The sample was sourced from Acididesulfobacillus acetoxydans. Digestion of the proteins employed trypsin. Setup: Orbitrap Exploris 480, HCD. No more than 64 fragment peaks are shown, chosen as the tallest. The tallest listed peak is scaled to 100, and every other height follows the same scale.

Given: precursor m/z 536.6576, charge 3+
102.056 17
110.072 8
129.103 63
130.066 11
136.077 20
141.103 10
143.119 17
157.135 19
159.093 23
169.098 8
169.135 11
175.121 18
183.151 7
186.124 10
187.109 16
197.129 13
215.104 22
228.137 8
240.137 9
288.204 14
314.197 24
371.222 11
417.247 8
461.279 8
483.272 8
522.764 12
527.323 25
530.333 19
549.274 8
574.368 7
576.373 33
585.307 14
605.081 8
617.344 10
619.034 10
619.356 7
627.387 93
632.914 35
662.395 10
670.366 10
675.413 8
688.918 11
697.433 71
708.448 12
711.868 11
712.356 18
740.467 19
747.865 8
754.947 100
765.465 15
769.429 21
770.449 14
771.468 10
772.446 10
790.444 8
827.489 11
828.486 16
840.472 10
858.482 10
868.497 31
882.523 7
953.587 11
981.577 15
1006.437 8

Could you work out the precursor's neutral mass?
Taking the proton mass 1.00728 off the m/z and then multiplying by 3 gives 1606.951 Da.

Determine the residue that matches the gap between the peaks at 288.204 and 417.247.
The two peaks differ by 129.043; this matches glutamate (E), residue mass 129.043.

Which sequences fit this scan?
1. VDELGRVVLPIELR (prob. 0.99)

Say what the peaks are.
y1 at 175.12, y2 at 288.20, y3 at 417.25, y4 at 530.33, y5 at 627.39, y5^2 at 314.20, y6 at 740.47, y10^2 at 576.37, y11^2 at 632.91, y12^2 at 697.43, y13^2 at 754.95, b2 at 215.10, b6 at 670.37, b7 at 769.43, b8 at 868.50, b9 at 981.58, y12-NH3^2 at 688.92, a2 at 187.11, a9 at 953.59, imm E at 102.06

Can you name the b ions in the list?
b2, b6, b7, b8 and b9.